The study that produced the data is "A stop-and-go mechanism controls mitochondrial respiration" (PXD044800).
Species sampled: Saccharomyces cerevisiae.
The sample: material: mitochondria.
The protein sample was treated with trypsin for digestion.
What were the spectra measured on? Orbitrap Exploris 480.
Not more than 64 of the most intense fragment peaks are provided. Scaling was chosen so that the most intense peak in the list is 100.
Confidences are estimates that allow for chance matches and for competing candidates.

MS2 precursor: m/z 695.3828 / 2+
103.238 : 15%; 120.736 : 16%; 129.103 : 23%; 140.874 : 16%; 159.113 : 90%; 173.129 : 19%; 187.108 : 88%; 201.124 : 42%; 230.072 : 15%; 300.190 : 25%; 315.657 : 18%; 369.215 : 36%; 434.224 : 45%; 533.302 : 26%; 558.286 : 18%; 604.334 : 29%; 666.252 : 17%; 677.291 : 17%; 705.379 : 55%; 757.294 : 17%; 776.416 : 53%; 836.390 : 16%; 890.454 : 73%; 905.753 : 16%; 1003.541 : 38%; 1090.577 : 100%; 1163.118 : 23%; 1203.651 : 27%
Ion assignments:
y4 434.224
y5 533.302
y6 604.334
y7 705.379
y8 776.416
y9 890.454
y10 1003.541
y11 1090.577
y12 1203.651
b2 187.108
b3 300.190
y1-H2O 129.103
y2-NH3 201.124
b4-H2O 369.215
a2 159.113
Interpretation: SVISLNATAVTDAK (99%)
Formula: C59H104N16O22; Mass error: -0.0 ppm; Matched intensity: 77%; Cleavages seen: 9 of 13; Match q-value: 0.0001; Species: Saccharomyces cerevisiae; Neutral mass: 1388.751 Da